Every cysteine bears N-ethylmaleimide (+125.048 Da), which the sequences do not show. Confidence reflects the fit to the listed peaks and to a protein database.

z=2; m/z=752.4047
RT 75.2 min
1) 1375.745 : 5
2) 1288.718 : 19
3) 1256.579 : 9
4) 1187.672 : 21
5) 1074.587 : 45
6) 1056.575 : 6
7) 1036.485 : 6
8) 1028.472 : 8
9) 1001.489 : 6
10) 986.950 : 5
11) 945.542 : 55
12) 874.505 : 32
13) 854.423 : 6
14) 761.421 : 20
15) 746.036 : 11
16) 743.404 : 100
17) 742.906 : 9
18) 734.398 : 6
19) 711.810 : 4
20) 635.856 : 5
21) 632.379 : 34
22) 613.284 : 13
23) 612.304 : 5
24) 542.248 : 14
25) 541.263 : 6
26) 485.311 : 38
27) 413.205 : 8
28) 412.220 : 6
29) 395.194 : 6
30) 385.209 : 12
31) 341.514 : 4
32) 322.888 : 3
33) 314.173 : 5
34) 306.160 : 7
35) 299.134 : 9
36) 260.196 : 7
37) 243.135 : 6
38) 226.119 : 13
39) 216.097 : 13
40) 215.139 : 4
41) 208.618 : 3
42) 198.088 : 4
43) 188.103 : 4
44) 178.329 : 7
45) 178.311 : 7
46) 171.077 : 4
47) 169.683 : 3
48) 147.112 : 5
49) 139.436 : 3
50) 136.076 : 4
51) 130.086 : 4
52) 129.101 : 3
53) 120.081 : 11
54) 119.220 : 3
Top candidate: QSTLEALEFPQIK
Estimated confidence: confident, 99%
Other possibilities: -
Modifications: none | Order taken from the database: P10-Q11
Assignments: 147.112 [y1], 260.196 [y2], 485.311 [y4], 632.379 [y5], 761.421 [y6], 874.505 [y7], 945.542 [y8], 1074.587 [y9], 1187.672 [y10], 1288.718 [y11], 1375.745 [y12], 216.097 [b2], 743.404 [b7], 129.101 [y1-H2O], 130.086 [y1-NH3], 1056.575 [y9-H2O], 635.856 [y11-H2O 2+], 198.088 [b2-H2O], 299.134 [b3-H2O], 412.220 [b4-H2O], 413.205 [b4-NH3], 541.263 [b5-H2O], 542.248 [b5-NH3], 612.304 [b6-H2O], 613.284 [b6-NH3], 854.423 [b8-H2O], 1001.489 [b9-H2O], 188.103 [a2], 215.139 [int TL], 226.119 [int PQ], 243.135 [int LE], 314.173 [int LEA], 120.081 [imm F]

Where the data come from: Species listed for the study: Yarrowia lipolytica and Rhodotorula toruloides. Sample details: strain: IFO0880; material: cells; method: label-free data-dependent acquisition, Orbitrap Fusion Lumos. Proteins were cut into peptides with trypsin. How were the ions fragmented? By HCD.